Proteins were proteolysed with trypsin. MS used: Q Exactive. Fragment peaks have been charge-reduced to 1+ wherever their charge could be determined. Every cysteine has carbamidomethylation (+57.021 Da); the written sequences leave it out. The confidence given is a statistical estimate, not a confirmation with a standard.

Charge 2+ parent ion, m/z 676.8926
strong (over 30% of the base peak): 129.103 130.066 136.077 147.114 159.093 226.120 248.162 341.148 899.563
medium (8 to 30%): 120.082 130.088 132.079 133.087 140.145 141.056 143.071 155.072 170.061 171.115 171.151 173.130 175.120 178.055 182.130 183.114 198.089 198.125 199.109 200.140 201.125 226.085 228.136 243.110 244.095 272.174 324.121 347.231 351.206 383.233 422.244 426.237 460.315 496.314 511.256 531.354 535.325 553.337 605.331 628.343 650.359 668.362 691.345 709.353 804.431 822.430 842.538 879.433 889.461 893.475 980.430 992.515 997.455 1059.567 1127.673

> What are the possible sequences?
PQDLGPTIAIVTK 99%

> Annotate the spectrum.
{"147.114": "y1 +K", "248.162": "y2 +T", "347.231": "y3 +V", "460.315": "y4 +I", "531.354": "y5 +A", "842.538": "y8 +PTI", "899.563": "y9 +G", "1127.673": "y11 +DL", "226.120": "b2 +PQ", "341.148": "b3 +D", "511.256": "b5 +LG", "709.353": "b7 +PT", "893.475": "b9 +IA", "129.103": "y1-H2O", "130.088": "y1-NH3", "324.121": "b3-NH3", "691.345": "b7-H2O", "804.431": "b8-H2O", "198.125": "a2", "171.115": "int. LG", "173.130": "int. VT-CO", "183.114": "int. VT-H2O", "199.109": "int. PT", "201.125": "int. VT", "244.095": "int. QD", "383.233": "int. PTIA", "496.314": "int. PTIAI"}

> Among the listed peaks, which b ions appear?
b2, b3, b5, b7 and b9.

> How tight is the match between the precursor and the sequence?
The calculated value is m/z 676.8928, and the resulting error is -0.3 ppm.

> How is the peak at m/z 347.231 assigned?
Identity of m/z 347.231: y3 - the last 3 residues (VTK), charge 1+.

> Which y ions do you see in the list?
y1, y2, y3, y4, y5, y8, y9 and y11.